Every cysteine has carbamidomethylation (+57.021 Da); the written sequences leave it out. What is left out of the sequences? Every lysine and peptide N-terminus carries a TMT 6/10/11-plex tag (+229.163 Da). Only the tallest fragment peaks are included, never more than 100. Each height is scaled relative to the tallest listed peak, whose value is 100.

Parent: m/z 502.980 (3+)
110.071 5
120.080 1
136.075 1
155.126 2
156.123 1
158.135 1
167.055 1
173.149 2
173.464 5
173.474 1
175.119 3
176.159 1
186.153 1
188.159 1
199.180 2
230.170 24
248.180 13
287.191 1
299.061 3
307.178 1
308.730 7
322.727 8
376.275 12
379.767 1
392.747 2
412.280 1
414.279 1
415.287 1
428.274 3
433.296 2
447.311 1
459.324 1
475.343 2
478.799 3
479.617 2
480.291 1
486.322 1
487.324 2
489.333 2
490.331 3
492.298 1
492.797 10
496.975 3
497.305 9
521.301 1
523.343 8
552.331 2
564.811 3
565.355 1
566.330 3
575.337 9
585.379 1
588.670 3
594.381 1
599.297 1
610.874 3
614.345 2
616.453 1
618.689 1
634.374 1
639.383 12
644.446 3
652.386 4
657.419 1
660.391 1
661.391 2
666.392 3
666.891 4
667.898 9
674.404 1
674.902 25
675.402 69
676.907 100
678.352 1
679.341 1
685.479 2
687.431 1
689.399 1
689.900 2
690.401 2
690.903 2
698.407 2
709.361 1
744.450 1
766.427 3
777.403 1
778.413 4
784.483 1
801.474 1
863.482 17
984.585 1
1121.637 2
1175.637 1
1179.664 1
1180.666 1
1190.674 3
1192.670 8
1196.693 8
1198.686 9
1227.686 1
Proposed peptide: GKPNEFK
P(correct): 99%
Calculated monoisotopic mass: 1505.9174 Da | Backbone bonds with an ion: 6 of 6 | Protein match: PCI domain-containing protein (CTHT_0036760, G0S7L5) | Location: 315-321 | Protein's organism: Chaetomium thermophilum | Order taken from the database: none
Identified fragments: 120.080 = imm. F, 230.170 = whole tag, 287.191 = b1, 322.727 = b2++, 376.275 = y1, 428.274 = b4++, 492.797 = b5++, 496.975 = precursor-H2O+++, 497.305 = precursor-NH3+++, 523.343 = y2, 566.330 = b6++, 610.874 = y6++, 616.453 = a2, 634.374 = y3-H2O, 644.446 = b2, 652.386 = y3, 766.427 = y4, 863.482 = y5, 984.585 = b5

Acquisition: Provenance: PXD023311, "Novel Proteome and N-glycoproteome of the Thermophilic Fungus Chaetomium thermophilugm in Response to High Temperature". This one is from Thermochaetoides thermophila. Recorded for this sample: strain: CGMCC 3.17990; material: mycelium; medium: CCM medium; time: 3 days growth; temperature: 30, 50 and 55 °C mixed in one TMT set; fraction: 13. Proteins were subjected to digestion with trypsin. Instrument and fragmentation method: Q Exactive Plus, HCD.